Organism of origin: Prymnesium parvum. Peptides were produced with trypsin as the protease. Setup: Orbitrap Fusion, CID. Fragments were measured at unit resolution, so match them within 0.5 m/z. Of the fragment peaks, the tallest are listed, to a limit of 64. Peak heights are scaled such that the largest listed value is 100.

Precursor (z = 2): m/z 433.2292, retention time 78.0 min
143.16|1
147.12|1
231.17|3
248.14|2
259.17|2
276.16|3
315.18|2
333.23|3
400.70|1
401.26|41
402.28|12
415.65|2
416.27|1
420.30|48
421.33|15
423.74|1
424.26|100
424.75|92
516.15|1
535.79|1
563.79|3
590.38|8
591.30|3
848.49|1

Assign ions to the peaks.
147.12 -> y1 +K, 420.30 -> y3 +SW, 590.38 -> y5 +GI, 276.16 -> b2 +QF, 259.17 -> b2-NH3, 248.14 -> a2, 424.26 -> p-H2O++, 421.33 -> y3 13C, 591.30 -> y5 13C

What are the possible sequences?
#1 QFGISWK 98%

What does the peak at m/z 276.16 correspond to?
It is b2 at m/z 276.16: the first 2 residues (QF), charge 1+.

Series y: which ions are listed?
y1, y3 and y5.